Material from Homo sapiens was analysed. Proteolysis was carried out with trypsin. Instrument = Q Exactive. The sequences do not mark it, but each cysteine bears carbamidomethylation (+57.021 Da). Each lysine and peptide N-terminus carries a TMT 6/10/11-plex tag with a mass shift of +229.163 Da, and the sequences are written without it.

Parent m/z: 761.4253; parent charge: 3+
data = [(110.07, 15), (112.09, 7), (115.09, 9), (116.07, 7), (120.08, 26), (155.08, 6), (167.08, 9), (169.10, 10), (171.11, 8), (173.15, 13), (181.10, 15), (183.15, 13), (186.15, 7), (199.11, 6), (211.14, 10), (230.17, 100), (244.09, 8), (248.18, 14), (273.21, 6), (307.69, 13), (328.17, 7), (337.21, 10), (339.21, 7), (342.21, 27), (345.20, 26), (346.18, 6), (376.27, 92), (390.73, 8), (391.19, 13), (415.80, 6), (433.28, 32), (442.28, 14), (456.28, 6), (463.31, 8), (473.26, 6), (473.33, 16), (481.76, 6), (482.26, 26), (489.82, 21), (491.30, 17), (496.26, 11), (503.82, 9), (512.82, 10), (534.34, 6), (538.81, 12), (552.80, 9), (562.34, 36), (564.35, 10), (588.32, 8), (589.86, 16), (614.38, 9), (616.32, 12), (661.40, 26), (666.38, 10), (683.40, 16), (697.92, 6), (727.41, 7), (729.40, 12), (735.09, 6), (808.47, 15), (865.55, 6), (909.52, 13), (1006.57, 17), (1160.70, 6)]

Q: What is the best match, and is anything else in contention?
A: DLRS[+79.9663]PLIATPTFVADK
Probability: 99%

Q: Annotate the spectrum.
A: imm R-17 at 112.09 | imm F at 120.08 | VA internal at 171.11 | TP-18 internal at 181.10 | PL-28 internal at 183.15 | TP internal at 199.11 | PL internal at 211.14 | tag ion at 230.17 | b3^2 at 307.69 | PTF-18 internal at 328.17 | b4-98^2 at 342.21 | b1 at 345.20 | PTF internal at 346.18 | y1 at 376.27 | b5-98^2 at 390.73 | b4^2 at 391.19 | y2 at 491.30 | b6^2 at 496.26 | b7-98^2 at 503.82 | b7^2 at 552.80 | y3 at 562.34 | b8^2 at 588.32 | b9-98^2 at 589.86 | b3 at 614.38 | y4 at 661.40 | b4-98 at 683.40 | y5 at 808.47 | y6 at 909.52 | y7 at 1006.57

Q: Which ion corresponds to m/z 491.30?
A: The signal at m/z 491.30 is annotated y2: the last 2 residues (DK), charge 1+.

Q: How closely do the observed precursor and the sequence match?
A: We calculate m/z 761.4236, so the error is +2.3 ppm.

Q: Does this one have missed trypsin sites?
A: Cleavage did not occur after R3; the total is 1.